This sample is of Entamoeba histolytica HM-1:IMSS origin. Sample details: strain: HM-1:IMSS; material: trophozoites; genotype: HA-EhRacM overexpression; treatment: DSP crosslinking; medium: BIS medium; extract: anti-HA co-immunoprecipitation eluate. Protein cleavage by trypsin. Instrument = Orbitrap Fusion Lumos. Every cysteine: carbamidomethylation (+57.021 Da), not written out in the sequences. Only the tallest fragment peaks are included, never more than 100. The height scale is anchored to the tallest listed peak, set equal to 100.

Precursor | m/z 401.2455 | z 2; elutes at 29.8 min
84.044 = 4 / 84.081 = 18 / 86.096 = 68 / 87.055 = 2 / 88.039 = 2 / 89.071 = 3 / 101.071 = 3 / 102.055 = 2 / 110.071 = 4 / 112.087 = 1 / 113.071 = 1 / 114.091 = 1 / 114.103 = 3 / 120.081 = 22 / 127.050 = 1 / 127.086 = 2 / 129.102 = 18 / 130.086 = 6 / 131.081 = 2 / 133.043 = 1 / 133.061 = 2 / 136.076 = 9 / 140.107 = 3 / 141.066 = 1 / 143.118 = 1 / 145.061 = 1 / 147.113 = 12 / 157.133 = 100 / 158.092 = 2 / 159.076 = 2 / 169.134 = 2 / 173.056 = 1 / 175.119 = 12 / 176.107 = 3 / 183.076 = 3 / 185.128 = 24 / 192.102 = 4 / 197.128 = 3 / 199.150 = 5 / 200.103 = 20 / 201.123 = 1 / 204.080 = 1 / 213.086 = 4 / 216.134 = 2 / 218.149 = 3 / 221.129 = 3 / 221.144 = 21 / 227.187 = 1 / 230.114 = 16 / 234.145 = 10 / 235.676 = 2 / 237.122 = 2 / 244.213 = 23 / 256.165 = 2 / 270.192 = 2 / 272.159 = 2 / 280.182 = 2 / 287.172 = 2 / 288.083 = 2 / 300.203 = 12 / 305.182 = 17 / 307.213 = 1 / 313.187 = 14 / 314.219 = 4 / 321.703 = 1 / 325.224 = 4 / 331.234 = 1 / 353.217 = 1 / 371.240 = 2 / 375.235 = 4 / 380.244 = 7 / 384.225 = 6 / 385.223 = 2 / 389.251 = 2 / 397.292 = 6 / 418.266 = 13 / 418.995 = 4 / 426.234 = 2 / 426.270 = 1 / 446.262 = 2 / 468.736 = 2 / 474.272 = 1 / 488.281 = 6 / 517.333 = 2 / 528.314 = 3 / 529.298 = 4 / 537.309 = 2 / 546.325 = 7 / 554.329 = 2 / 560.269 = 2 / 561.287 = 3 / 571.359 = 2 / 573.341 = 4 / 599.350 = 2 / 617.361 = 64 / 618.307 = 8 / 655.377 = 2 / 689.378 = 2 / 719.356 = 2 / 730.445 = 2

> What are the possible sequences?
AIAQIASK (prob. 0.99)

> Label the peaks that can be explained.
147.11,y1
234.15,y2
305.18,y3
418.27,y4
546.33,y5
617.36,y6
730.45,y7
185.13,b2
256.17,b3
384.23,b4
655.38,b7
129.10,y1-H2O
130.09,y1-NH3
216.13,y2-H2O
287.17,y3-H2O
201.12,y4-NH3^2+
528.31,y5-H2O
529.30,y5-NH3
599.35,y6-H2O
157.13,a2
131.08,AS-CO internal
141.07,AS-H2O internal
159.08,AS internal
200.10,AQ internal
272.16,IAS internal
313.19,IAQ internal
426.27,IAQI internal
84.04,immonium Q-NH3
84.08,immonium K-NH3
86.10,immonium L/I
101.07,immonium Q

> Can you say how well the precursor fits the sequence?
Computed m/z 401.2451, giving +1.1 ppm error.

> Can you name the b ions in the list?
b2, b3, b4 and b7.

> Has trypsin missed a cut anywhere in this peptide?
It has none.